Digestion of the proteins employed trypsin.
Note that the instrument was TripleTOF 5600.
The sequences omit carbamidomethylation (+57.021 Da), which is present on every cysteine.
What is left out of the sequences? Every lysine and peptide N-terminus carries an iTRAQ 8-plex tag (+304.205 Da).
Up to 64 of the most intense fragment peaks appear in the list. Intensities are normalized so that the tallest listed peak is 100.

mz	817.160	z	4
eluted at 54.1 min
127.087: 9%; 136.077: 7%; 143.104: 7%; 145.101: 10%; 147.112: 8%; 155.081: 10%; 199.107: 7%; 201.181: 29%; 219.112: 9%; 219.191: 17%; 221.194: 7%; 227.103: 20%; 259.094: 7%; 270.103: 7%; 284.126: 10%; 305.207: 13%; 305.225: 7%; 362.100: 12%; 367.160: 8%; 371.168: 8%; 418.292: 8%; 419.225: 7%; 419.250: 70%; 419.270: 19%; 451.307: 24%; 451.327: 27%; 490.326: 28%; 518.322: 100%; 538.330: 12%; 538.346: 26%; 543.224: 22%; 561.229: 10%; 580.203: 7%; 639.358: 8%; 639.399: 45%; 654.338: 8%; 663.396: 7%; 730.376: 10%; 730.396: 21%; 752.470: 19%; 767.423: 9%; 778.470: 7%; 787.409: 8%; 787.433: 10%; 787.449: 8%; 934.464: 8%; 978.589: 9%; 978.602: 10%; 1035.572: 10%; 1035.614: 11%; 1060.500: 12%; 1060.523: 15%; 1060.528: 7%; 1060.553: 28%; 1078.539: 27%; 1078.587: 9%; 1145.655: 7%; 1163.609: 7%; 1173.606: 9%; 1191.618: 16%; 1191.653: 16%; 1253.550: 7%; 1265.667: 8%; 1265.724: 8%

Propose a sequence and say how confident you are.
NVPN[Deamidated]GFGSIFAMDDVMTEGPELTSK
Assignment confidence: very high, 98%

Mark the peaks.
b2 = 518.322, b1 = 419.250, y3 = 639.399, a2 = 490.326, y1 = 451.327, b8 = 1078.539, y2 = 538.346, b4 = 730.396, internal PE = 227.103, y4 = 752.470, b9 = 1191.618, internal MDD = 362.100, y7 = 1035.614, b5 = 787.433, internal GP = 155.081, internal PN[Deamidated]GFGS = 561.229, b9-H2O = 1173.606, y6 = 978.589, internal GP-CO = 127.087, internal FA = 219.112, y9 = 1265.667, internal SIFA = 419.225, b8-H2O = 1060.528, internal PE-CO = 199.107

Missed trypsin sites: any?
None present.